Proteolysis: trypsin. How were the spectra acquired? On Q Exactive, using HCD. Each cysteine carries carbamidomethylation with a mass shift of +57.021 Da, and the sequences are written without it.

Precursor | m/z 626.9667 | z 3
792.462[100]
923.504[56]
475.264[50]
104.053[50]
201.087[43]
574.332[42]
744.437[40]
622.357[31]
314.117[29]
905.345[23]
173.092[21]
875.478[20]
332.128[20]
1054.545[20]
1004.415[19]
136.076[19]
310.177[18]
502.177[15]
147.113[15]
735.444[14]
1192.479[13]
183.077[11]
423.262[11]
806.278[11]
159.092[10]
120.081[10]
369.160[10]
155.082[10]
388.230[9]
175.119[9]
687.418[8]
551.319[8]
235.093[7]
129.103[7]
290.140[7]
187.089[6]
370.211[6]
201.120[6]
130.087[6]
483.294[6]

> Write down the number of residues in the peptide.
Its length is 17 residues.

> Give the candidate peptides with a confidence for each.
YMN(+0.98)GHSDVVMGLVSVNR
How sure: probable

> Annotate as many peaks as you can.
m/z 104.05: immonium M
m/z 136.08: immonium Y
m/z 175.12: y1
m/z 388.23: y3
m/z 475.26: y4
m/z 574.33: y5
m/z 687.42: y6
m/z 744.44: y7
m/z 806.28: b7
m/z 875.48: y8
m/z 905.35: b8
m/z 1004.42: b9
m/z 1192.48: b11

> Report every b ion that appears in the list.
b7, b8, b9 and b11.

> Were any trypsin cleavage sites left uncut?
None.